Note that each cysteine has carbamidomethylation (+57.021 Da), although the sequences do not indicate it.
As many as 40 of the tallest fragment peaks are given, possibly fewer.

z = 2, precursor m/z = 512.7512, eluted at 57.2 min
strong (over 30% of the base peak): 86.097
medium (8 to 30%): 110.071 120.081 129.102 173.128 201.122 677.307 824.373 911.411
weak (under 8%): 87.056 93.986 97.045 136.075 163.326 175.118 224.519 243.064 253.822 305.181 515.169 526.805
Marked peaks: 305.181 is y(3), 677.307 is y(6), 824.373 is y(7), 911.411 is y(8), 201.122 is b(2), 129.102 is y(1)-H2O, 173.128 is a(2), 86.097 is L/I immonium, 87.056 is N immonium, 120.081 is F immonium
Best candidate: ISFNEETGK
Confidence in the match: 98%
Competing matches: n/a
Elemental formula: C44H69N11O17 | Error: +0.5 ppm | Intensity explained: 77% | Bonds covered: 4 of 8 | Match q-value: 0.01 | Neutral mass: 1023.488 Da | Order not shown by the fragments: N4-E6, T7-K9

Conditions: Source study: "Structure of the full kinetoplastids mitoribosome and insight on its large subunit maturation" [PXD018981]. Species listed for the study: Leishmania tarentolae and Trypanosoma cruzi cruzi. Digest: trypsin. Run on Q Exactive.